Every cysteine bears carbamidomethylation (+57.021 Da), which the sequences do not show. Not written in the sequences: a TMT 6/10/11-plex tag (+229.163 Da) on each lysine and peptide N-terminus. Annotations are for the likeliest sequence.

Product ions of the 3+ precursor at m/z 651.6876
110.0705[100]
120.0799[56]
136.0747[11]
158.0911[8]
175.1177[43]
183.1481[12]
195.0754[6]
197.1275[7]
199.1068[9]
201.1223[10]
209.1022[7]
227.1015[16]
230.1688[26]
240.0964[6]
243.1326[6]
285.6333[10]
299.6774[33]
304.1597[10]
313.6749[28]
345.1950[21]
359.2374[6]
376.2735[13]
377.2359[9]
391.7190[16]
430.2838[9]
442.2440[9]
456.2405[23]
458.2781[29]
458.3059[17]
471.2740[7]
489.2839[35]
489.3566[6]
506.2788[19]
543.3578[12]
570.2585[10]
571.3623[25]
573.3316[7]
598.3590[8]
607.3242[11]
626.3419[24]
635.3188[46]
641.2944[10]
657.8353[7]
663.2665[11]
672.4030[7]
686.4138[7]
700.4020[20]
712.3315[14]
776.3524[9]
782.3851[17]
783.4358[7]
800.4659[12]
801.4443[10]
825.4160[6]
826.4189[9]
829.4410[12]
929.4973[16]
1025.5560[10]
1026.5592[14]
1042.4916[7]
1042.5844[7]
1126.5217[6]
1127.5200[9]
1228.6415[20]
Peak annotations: y_1 175.1177; y_3 359.2374; y_5 543.3578; y_6 672.4030; y_8 929.4973; y_9 1042.5844; y_11 1228.6415; b_3 489.2839; b_4 626.3419; b_4 2+ 313.6749; b_6 2+ 391.7190; b_7 2+ 456.2405; y_1-NH3 158.0911; y_7-NH3 783.4358; y_9-NH3 1025.5560; b_3-H2O 471.2740; immonium H 110.0705; intact tag 230.1688
Putative IDs:
1. ATSHVGEIEQELALAR - 0.99
PTMs: only the fixed ones
Precursor error: -6.1 ppm
Matched intensity: 39%
Cleavages seen: 10 of 15
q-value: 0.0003
Residues whose order the peaks leave open: A1-S3, E9-Q10, L12-A13, L14-A15

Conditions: Enzyme used for proteolysis: trypsin. Precursors were fragmented using HCD.